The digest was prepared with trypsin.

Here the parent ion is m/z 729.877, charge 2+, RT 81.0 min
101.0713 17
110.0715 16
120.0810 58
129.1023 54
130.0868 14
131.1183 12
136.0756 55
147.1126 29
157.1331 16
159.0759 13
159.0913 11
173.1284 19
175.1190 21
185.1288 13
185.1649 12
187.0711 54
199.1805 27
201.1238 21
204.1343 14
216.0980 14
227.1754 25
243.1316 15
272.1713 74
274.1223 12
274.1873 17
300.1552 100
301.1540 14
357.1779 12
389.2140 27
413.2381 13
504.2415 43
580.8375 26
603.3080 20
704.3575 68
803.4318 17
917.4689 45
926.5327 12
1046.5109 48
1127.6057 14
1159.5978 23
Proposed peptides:
  N[Deamidated]ALLENVTVDANGK | 0.98
Modifications: deamidation on N1 | Monoisotopic mass: 1457.7362 Da | Matched intensity: 67% | Bond coverage: 11 of 13 | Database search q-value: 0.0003 | Neutral mass: 1457.739 Da | Residues the ladder does not order: N1-A2, A11-N12
Annotation: 147.1126 is y1 +K; 204.1343 is y2 +G; 389.2140 is y4 +AN; 504.2415 is y5 +D; 603.3080 is y6 +V; 704.3575 is y7 +T; 803.4318 is y8 +V; 917.4689 is y9 +N; 1046.5109 is y10 +E; 1159.5978 is y11 +L; 187.0711 is b2 +N[Deamidated]A; 300.1552 is b3 +L; 413.2381 is b4 +L; 129.1023 is y1-H2O; 130.0868 is y1-NH3; 301.1540 is y3-NH3; 159.0759 is a2; 157.1331 is int AL-CO; 173.1284 is int VT-CO; 185.1288 is int AL; 199.1805 is int LL-CO; 201.1238 is int VT; 227.1754 is int LL; 243.1316 is int LE; 357.1779 is int LEN